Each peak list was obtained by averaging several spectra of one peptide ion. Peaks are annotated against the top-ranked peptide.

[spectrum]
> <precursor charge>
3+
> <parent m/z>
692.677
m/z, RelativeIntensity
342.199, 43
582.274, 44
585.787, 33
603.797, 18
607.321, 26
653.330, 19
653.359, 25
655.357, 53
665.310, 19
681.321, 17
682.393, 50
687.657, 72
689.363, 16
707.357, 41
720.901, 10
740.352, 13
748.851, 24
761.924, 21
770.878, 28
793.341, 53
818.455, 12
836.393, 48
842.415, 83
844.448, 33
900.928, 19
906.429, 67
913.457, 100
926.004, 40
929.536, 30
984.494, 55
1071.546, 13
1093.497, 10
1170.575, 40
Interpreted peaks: b9^2 = 582.27, y10^2 = 585.79, y6 = 682.39, y13^2 = 770.88, b6 = 793.34, y14^2 = 836.39, y7 = 842.42, y15^2 = 900.93, b7 = 906.43, y8 = 913.46, y9 = 984.49, y10 = 1170.58
Sequence: KFEMQELWAAC[+57.0215]SHLVAR - 99%
PTMs: carbamidomethylation on C11
Molecular formula: C92H142N26O25S2
Calculated monoisotopic mass: 2075.0081 Da
Share of listed intensity explained: 53%
Bonds covered: 9 of 16
Stretches of unproven order: K1-F2, Q5-E6, S12-R17

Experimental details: The biological source of the sample is Zea mays. Fragmented by CID.